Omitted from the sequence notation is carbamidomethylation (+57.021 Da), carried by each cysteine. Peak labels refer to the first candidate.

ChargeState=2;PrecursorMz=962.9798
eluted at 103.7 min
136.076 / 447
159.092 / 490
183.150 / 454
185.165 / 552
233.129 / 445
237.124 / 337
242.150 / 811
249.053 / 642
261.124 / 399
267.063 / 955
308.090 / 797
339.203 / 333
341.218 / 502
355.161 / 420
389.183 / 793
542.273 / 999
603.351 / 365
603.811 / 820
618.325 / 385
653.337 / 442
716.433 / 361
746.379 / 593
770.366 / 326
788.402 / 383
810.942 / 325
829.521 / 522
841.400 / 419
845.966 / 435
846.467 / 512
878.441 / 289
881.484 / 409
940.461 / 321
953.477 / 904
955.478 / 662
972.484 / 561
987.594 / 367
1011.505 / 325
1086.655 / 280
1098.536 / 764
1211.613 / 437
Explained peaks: [(136.076, "imm Y"), (237.124, "y2"), (242.150, "b2"), (341.218, "b3"), (618.325, "b5"), (953.477, "y9"), (972.484, "b8")]
Peptide: LQVYNPEQPLQSSGFAF
ID confidence: good
Matched intensity: 19% | Backbone bonds with an ion: 5 of 16 | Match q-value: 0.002 | Precursor neutral mass: 1923.945 Da

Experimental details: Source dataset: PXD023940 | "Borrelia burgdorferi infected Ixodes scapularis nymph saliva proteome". Conditions of this sample: organism: Ixodes scapularis; material: saliva. Enzyme used for proteolysis: trypsin. Instrument for these spectra: Q Exactive.